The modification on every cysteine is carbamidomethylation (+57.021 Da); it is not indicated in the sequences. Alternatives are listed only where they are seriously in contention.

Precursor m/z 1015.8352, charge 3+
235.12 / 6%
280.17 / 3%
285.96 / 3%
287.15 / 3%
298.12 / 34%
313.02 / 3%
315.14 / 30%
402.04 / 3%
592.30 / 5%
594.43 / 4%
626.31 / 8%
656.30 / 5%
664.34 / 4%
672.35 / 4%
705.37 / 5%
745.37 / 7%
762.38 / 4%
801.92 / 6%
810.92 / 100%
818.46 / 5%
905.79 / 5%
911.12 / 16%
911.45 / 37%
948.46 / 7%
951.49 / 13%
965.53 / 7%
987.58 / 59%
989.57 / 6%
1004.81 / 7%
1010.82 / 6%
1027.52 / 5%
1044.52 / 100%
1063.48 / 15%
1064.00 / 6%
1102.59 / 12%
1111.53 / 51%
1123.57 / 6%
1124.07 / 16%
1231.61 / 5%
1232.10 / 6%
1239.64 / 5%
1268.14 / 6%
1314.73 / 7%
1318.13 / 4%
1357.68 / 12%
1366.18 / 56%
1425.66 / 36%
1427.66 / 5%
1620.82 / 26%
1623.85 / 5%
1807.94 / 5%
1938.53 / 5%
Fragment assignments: y(5) = 592.30, y(6) +L = 705.37, y(7) +L = 818.46, y(8) +F = 965.53, y(9) +H = 1102.59, y(10) +H = 1239.64, y(12)++ +HF = 762.38, y(13) +P = 1620.82, y(13)++ = 810.92, y(19)++ = 1123.57, y(21)++ +SE = 1231.61, y(24)++ +PTA = 1366.18, y(24)+++ = 911.12, b(2) +WQ = 315.14, b(13) = 1425.66, y(13)-H2O++ = 801.92, y(24)-NH3++ = 1357.68, b(2)-NH3 = 298.12, a(2) = 287.15, int(PH) = 235.12, int(PVKDAD) = 626.31, int(PHFHH) = 656.30, y(24)+++ 13C = 911.45
First choice: WQPTASEPVKDADPHFHHFLLSQTEK (90%)
Mods: none; Formula: C139H201N37O41; Monoisotopic mass: 3044.4781 Da; Mass error: +1.9 ppm; Intensity explained: 54%; Bond coverage: 11 of 25; Protein match: Cytokine-like nuclear factor N-PAC (GLYR1, Q49A26); Location: 202-227; Taxon: Homo sapiens

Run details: Derived from Homo sapiens. Conditions of this sample: material: peripheral blood mononuclear cell nuclear extract; treatment: none (nuclear proteome); extract: nuclear extract, FASP digest; method: label-free, SAX fractionation; fraction: SAX pH 5. Proteolytic enzyme: trypsin. The experiment used HCD for fragmentation.